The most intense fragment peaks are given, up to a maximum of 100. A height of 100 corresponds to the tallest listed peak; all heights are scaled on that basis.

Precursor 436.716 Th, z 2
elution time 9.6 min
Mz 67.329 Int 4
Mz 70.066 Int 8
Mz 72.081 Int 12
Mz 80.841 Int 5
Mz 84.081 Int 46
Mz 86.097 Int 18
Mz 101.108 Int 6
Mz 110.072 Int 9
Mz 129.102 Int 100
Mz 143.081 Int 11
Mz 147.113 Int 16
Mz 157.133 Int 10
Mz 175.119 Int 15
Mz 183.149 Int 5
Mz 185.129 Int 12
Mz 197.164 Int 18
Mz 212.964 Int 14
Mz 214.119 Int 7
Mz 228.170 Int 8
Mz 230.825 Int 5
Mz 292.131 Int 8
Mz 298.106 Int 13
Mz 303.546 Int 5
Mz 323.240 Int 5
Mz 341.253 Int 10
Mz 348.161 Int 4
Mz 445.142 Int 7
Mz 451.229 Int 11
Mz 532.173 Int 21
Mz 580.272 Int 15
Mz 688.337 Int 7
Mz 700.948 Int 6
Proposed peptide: KVLSM[+15.9949]C[+47.9847]K - fairly confident, 90%
Monoisotopic mass: 871.4143 Da | Matched intensity: 61% | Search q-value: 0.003 | From protein: Prostaglandin-H2 D-isomerase (PTGDS, O02853) | Order not fixed by the main ion series: K1-V2
Annotated peaks: {"129.102": "y1-H2O", "84.081": "imm K-NH3", "532.173": "y4", "86.097": "imm L/I", "147.113": "y1", "298.106": "y2", "72.081": "imm V", "341.253": "b3", "228.170": "b2", "445.142": "y3", "101.108": "a1", "323.240": "b3-H2O", "348.161": "int. LSM[+15.9949]"}

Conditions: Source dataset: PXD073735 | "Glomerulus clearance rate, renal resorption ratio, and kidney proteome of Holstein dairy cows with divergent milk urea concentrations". Origin (species): Bos taurus. Recorded for this sample: strain: German Holstein; material: kidney cortex and medulla; medium: total mixed ration, 15% crude protein. Digestion enzyme: trypsin. Note that the instrument was Q Exactive HF.